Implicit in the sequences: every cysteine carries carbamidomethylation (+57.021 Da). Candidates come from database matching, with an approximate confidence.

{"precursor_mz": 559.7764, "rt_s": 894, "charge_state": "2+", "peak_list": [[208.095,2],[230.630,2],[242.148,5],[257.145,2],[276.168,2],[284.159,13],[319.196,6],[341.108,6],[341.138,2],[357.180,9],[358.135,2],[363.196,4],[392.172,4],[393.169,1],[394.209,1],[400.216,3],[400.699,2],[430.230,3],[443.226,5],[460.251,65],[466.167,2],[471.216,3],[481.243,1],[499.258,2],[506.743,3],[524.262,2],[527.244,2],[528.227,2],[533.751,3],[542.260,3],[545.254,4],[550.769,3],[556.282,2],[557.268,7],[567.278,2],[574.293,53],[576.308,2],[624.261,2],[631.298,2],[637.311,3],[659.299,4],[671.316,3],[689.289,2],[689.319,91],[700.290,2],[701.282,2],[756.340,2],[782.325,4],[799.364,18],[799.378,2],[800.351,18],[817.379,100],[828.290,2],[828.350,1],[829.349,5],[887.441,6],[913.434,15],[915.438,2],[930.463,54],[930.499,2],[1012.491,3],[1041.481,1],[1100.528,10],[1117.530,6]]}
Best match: STLQDNPSTR [firm]
Elemental formula: C44H75N15O19
Backbone bonds with an ion: 7 of 9
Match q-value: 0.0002
Observed mass: 1117.538 Da
Residues whose order the peaks leave open: S1-T2, T9-R10
Explained peaks: 276.168 y2 | 363.196 y3 | 460.251 y4 | 574.293 y5 | 689.319 y6 | 817.379 y7 | 930.463 y8 | 430.230 b4 | 545.254 b5 | 659.299 b6 | 443.226 y4-NH3 | 556.282 y5-H2O | 557.268 y5-NH3 | 671.316 y6-H2O | 799.364 y7-H2O | 800.351 y7-NH3 | 913.434 y8-NH3 | 284.159 b3-H2O | 527.244 b5-H2O | 528.227 b5-NH3 | 550.769 p-H2O++ | 242.148 int(LQ) | 358.135 int(QDN) | 471.216 int(LQDN)

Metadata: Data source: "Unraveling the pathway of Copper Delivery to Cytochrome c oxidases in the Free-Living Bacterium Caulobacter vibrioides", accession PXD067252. The sample under study is from Caulobacter vibrioides NA1000. Conditions of this sample: strain: NA1000; material: whole cells. The peptides come from proteins digested with trypsin. Recorded on timsTOF Pro.